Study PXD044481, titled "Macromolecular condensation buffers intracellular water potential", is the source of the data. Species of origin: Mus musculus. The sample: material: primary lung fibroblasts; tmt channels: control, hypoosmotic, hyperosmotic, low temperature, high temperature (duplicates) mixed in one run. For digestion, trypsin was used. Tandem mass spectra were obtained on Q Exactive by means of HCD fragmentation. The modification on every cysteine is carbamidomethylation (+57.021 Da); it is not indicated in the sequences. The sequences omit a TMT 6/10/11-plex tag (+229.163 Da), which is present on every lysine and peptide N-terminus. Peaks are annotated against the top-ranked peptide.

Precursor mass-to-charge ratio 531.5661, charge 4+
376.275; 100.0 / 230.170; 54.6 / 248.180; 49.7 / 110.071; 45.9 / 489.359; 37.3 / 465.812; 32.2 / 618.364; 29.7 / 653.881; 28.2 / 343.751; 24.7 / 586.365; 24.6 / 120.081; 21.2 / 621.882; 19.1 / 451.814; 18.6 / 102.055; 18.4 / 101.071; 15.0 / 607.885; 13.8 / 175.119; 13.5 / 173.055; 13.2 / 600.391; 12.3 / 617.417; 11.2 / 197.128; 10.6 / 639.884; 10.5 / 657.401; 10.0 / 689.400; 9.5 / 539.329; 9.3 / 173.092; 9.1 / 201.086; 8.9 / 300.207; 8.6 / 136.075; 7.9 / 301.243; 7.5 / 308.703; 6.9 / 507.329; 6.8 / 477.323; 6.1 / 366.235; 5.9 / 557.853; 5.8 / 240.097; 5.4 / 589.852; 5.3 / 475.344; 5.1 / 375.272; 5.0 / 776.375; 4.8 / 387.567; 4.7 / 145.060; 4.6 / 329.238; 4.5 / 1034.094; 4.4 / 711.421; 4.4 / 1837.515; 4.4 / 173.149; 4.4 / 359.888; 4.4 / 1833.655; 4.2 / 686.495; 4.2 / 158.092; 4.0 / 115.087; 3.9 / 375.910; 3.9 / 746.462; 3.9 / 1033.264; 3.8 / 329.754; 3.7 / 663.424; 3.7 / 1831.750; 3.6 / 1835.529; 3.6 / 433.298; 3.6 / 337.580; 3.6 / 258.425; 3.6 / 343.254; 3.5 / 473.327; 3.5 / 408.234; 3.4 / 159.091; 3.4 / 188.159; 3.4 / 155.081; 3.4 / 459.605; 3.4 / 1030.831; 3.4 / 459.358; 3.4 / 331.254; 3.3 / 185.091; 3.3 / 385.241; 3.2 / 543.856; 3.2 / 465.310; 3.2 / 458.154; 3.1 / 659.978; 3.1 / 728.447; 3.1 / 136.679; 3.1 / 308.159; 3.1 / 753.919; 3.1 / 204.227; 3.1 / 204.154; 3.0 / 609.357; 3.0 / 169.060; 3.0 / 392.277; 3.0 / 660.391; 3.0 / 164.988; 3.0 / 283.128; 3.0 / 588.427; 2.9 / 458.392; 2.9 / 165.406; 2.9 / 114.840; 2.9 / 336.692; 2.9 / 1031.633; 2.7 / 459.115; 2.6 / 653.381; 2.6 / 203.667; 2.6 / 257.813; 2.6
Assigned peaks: y1 = 376.275 | y2 = 489.359 | y3 = 617.417 | y4 = 746.462 | b1 = 329.238 | b2 = 686.495 | b2^2 = 343.751 | b3^2 = 392.277 | b4^2 = 465.812 | b5^2 = 539.329 | b6^2 = 589.852 | b7^2 = 618.364 | b8^2 = 653.881 | b9^2 = 689.400 | b10^2 = 753.919 | y3-NH3 = 600.391 | y4-H2O = 728.447 | b7-H2O^2 = 609.357 | a1 = 301.243 | Imm-Q = 101.071 | Imm-E = 102.055 | Imm-F = 120.081 | cleaved tag = 230.170
Proposed peptides:
1. VKPFM(ox)TGAAEQIK (confidence 99%)
Mods: oxidation on M5
Molecular formula: C88[13C]12H166N19[15N]3O25S
Calculated mass: 2122.2429 Da
Mass error: -3.6 ppm
Share of listed intensity explained: 47%
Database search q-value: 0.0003
Measured neutral mass: 2122.235 Da